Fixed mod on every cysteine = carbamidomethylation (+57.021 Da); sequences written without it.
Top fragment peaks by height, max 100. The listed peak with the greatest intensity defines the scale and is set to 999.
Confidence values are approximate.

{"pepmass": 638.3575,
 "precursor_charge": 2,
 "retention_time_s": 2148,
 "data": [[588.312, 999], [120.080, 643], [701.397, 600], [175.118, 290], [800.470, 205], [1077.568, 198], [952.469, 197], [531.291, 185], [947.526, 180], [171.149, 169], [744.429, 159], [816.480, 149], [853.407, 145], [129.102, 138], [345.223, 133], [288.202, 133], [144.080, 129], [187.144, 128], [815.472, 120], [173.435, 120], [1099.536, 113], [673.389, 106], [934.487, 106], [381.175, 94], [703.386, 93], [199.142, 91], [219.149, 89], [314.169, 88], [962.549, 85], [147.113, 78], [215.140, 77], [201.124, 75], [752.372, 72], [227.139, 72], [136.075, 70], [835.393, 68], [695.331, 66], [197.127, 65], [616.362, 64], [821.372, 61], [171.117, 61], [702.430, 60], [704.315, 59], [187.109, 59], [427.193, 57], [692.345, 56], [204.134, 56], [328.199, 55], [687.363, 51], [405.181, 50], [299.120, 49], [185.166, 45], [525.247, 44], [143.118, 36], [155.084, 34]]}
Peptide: VVDFAASLANLR
Conf.: near certain, 99%
PTMs: none
Formula: C57H94N16O17
Calculated mass: 1274.6983 Da
Taxon: Mus musculus
Interpreted peaks:
m/z 120.080: F immonium
m/z 171.149: a2
m/z 175.118: y1
m/z 199.142: b2
m/z 288.202: y2
m/z 314.169: b3
m/z 328.199: y6-H2O(2+)
m/z 673.389: y6
m/z 744.429: y7
m/z 815.472: y8
m/z 962.549: y9
m/z 1077.568: y10

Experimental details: In terms of species, the sample is from Mus musculus. The study tests whether a peripheral nerve crush injury triggers dystonia-like movement in mice carrying the DYT-TOR1A knock-in mutation, compared with wild-type mice. Cortex, striatum and cerebellum from injured and naive animals were profiled by proteomics as part of a multi-omic analysis. Tissue lysed in RIPA buffer, acetone precipitated, reduced and alkylated, separated by SDS-PAGE, each lane cut into 15 slices and digested in-gel with trypsin; nanoLC-MS/MS on Orbitrap Fusion, 30 min C18 gradient, HCD, data-dependent label-free acquisition. Conditions of this sample: material: cerebral cortex; treatment: naive (no nerve injury); fraction: 5. Cleaved with trypsin. Peptides were fragmented with HCD and the spectra were recorded on Orbitrap Fusion.